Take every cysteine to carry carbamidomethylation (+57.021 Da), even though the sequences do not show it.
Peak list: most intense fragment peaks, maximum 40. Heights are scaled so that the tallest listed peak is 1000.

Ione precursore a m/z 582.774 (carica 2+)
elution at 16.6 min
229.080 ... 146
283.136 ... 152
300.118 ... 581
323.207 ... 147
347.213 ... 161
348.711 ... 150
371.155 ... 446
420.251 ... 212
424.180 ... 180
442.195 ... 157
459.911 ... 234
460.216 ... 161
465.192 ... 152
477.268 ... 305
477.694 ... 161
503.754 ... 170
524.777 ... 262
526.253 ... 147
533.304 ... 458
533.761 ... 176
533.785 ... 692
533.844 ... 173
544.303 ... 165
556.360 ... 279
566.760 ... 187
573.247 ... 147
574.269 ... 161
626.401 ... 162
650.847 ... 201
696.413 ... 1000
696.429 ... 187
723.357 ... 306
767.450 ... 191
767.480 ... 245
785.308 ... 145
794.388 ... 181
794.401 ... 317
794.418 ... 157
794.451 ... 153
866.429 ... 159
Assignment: [Acetyl]-ADAAAS[Phospho]PVGKR
Confidence: 99%
Mods: acetylation on the N-terminus and phosphorylation on S6
Formula: C45H78N15O19P
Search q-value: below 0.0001
Precursor neutral mass: 1163.533 Da
Order not shown by the fragments: P7-R11
What each peak is:
229.080	b2
300.118	b3
348.711	y7-H3PO4++
371.155	b4
424.180	b5-H2O
442.195	b5
460.216	y9-NH3++
477.268	y10-H3PO4++
526.253	y10++
533.785	precursor-H3PO4++
556.360	y5
574.269	precursor-NH3++
696.413	y7-H3PO4
723.357	y6
767.450	y8-H3PO4
794.388	y7

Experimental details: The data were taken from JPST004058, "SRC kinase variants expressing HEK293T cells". The sample was obtained from Homo sapiens. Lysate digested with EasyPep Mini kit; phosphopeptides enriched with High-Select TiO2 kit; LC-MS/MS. Experimental condition: strain: HEK293T; material: cell lysate; extract: TiO2 phosphopeptide enrichment. The peptides come from proteins digested with trypsin.